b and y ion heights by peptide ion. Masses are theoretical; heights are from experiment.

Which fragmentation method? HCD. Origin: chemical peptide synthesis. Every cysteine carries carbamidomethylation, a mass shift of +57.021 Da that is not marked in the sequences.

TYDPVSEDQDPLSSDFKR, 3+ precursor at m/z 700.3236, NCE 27
265.118=27.15 "b2"
370.190=2.20 "y6++"
380.145=31.08 "b3"
450.282=2.75 "y3"
475.259=13.71 "y8++"
532.772=1.74 "y9++"
576.266=2.59 "b5"
596.801=2.37 "y10++"
652.341=5.22 "y5"
654.315=6.81 "y11++"
718.836=5.48 "y12++"
739.373=11.46 "y6"
762.352=37.08 "y13++"
811.886=11.24 "y14++"
852.457=2.68 "y7"
860.413=100.00 "y15++"
917.926=68.65 "y16++"
949.510=24.63 "y8"
999.458=5.79 "y17++"
1064.537=4.42 "y9"
1150.453=2.21 "b10"
1192.596=3.70 "y10"
1436.665=2.66 "y12"
1523.697=2.49 "y13"

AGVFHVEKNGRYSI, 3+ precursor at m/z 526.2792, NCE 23
129.066=10.81 "b2"
132.102=47.83 "y1"
228.134=16.54 "b3"
355.185=6.67 "y6++"
375.203=5.51 "b4"
419.233=11.38 "y7++"
434.737=5.42 "b8++"
491.759=5.23 "b9++"
512.262=11.43 "b5"
520.270=41.92 "b10++"
533.288=14.34 "y9++"
595.320=10.21 "y5"
601.817=29.71 "y10++"
675.352=100.00 "y11++"
709.363=17.80 "y6"
723.368=10.91 "b13++"
724.886=30.05 "y12++"
740.373=12.08 "b7"
753.397=53.12 "y13++"
868.468=6.61 "b8"

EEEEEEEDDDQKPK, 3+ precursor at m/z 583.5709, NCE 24
147.113=7.03 "y1"
259.092=24.91 "b2"
423.204=7.42 "y7++"
487.725=27.76 "y8++"
552.246=62.21 "y9++"
616.768=100.00 "y10++"
681.289=70.80 "y11++"
745.810=80.37 "y12++"
810.331=10.66 "y13++"